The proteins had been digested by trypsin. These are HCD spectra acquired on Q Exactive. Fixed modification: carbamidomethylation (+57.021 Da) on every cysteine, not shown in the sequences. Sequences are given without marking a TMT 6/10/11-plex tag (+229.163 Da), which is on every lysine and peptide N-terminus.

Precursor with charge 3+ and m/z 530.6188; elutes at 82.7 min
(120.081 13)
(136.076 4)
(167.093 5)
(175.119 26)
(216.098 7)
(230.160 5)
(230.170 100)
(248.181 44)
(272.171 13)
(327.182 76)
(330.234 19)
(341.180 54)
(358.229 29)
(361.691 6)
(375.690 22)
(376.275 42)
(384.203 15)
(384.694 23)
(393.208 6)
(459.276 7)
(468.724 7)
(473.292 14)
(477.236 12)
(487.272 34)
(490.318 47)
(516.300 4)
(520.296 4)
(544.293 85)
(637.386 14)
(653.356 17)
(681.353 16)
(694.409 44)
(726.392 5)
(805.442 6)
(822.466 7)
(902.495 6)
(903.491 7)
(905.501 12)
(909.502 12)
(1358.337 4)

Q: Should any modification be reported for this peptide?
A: No, none.

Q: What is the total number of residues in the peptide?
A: Peptide length = 10 residues.

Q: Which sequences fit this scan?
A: QEGHSQGFNK
Est. probability: 99%

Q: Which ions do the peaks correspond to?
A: 230.170 cleaved tag | 544.293 b3 | 341.180 b4(2+) | 490.318 y2 | 694.409 y4 | 376.275 y1 | 487.272 b2 | 358.229 b1 | 384.694 b5(2+) | 375.690 b5-H2O(2+) | 330.234 a1 | 653.356 a4 | 681.353 b4 | 473.292 y2-NH3 | 637.386 y3 | 120.081 imm(F) | 909.502 y6 | 477.236 b7(2+) | 459.276 a2 | 216.098 internal SQ | 468.724 b7-NH3(2+) | 822.466 y5 | 805.442 y5-NH3 | 516.300 a3

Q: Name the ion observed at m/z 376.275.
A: That peak, m/z 376.275, is y1: the last residue (K), charge 1+.

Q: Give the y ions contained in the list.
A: y1, y2, y3, y4, y5 and y6.

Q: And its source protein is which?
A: Dehydrodolichyl diphosphate synthase complex subunit DHDDS (DHDDS, Q86SQ9), residues 48 to 57.

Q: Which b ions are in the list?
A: b1, b2, b3, b4, b5 and b7.